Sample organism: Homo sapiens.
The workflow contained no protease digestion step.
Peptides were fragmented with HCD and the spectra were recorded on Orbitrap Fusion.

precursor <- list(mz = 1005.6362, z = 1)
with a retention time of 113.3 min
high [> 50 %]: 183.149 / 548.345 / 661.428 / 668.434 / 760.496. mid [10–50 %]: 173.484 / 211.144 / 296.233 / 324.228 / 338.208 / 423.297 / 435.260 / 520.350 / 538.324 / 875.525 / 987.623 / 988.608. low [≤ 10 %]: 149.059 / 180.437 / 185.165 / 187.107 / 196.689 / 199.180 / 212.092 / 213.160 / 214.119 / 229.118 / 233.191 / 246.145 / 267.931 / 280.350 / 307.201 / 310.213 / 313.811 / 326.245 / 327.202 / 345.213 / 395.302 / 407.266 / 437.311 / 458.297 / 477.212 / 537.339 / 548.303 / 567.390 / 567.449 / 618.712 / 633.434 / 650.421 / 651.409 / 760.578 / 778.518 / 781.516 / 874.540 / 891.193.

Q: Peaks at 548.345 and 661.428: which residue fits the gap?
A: Gap 113.083: leucine or isoleucine (L/I), residue mass 113.084.

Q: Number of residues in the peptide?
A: Number of residues: 9.

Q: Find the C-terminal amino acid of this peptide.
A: Leucine or isoleucine (L/I).

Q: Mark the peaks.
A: b6 (661.428); b7 (760.496); y6 (668.434); internal LP-CO (183.149); b5 (548.345); b4 (435.260); internal LP (211.144); internal LLP (324.228); a5 (520.350); precursor-H2O (987.623); precursor-NH3 (988.608); internal PLIV (423.297); b3 (338.208); a4 (407.266); b8 (874.540); a6 (633.434); y4 (458.297); internal PLIVN (537.339); y2 (246.145); y6-NH3 (651.409); y7 (781.516); internal VN (214.119); internal IV (213.160); internal IV-CO (185.165); y3-H2O (327.202); a3 (310.213); y3 (345.213); internal LIV (326.245); internal LLPL (437.311)

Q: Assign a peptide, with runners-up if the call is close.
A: (pyro)-QLLPLIVNL (0.99)

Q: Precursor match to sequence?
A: Theoretical m/z 1005.6343; mass error +1.9 ppm.